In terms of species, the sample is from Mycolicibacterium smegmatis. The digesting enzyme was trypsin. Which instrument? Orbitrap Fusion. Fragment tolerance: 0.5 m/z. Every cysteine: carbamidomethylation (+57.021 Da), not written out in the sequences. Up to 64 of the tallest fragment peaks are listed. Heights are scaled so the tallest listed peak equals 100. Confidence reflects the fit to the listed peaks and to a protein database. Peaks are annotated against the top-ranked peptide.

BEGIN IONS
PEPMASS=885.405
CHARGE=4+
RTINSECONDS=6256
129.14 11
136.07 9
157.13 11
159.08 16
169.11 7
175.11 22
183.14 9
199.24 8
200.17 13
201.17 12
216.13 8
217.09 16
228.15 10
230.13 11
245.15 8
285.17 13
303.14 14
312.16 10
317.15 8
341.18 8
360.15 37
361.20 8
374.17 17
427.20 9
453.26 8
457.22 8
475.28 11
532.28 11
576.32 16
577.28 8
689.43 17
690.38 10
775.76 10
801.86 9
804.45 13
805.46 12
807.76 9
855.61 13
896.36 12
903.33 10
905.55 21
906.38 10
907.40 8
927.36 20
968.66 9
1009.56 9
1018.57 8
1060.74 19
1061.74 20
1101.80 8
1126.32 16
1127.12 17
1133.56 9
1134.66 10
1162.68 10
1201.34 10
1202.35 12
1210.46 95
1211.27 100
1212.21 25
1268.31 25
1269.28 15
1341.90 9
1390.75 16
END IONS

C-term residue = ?
R = arginine.

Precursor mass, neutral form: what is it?
In daltons, 3537.591, from (m/z − 1.00728) × 4.

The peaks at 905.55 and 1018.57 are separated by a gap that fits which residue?
Measured gap 113.02 versus residue mass 113.08: a match to leucine or isoleucine (L/I).

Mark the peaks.
immonium Y 136.07 | b2-H2O or y1-H2O 157.13 | immonium W 159.08 | y1 or b2 175.11 | b3-H2O 285.17 | b3 303.14 | y2 312.16 | b4 374.17 | b5-H2O 427.20 | y7^2+ 453.26 | y3-H2O 457.22 | y3 475.28 | b6 532.28 | y4 576.32 | y4 13C 577.28 | y5 689.43 | y5 13C 690.38 | y6 804.45 | y15^2+ 903.33 | y7 905.55 | y7 13C 906.38 | y8 1018.57 | y17^2+ 1060.74 | y18^2+ 1126.32 | y9 1133.56 | y20^2+ 1210.46

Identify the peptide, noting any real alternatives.
SSQAASDNPFDPAMWERVPGFDDLTDITYHR, 0.99

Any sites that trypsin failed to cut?
missed=1; after R17.

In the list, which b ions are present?
b3, b4 and b6.